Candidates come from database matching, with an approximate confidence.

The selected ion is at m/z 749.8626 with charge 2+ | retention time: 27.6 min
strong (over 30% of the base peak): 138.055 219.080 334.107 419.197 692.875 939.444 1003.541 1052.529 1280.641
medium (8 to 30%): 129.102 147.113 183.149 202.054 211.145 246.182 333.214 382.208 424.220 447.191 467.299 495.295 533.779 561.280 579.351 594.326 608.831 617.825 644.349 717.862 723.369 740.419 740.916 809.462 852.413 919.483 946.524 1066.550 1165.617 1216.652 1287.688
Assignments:
mz,ion
147.113,y1
424.220,y3
594.326,y5
723.369,y6
852.413,y7
939.444,y8
1052.529,y9
1165.617,y10
1280.641,y11
219.080,b2
334.107,b3
447.191,b4
129.102,y1-18
419.197,a4
717.862,prec-64^2+
Leading candidate: AM[+15.9949]DILSEEGLNYK
Chance of being right: 0.99
Molecular formula: C64H103N15O24S
Monoisotopic mass: 1497.7021 Da
Intensity explained: 52%
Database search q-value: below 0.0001
Probable second peptide in the scan: LPAGGVGHMVFVSVK, charge 2, m/z 749.42; its peaks: b2 211.145, y2 246.182, y3 333.214, b6 495.295, y5 579.351, y7 809.462, b10 919.483, y8 946.524, y9 1003.541, b11 1066.550, y12 1216.652, y13 1287.688

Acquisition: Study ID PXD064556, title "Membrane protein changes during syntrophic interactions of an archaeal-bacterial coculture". Species listed for the study: Nitratidesulfovibrio vulgaris str. Hildenborough and Methanococcus maripaludis S2. Experimental condition: treatment: monoculture; material: whole cells; medium: CCMA medium, anaerobic, 37 °C; time: stationary phase. Proteins were proteolysed with trypsin. MS instrument: Orbitrap Exploris 480 | fragmentation: HCD.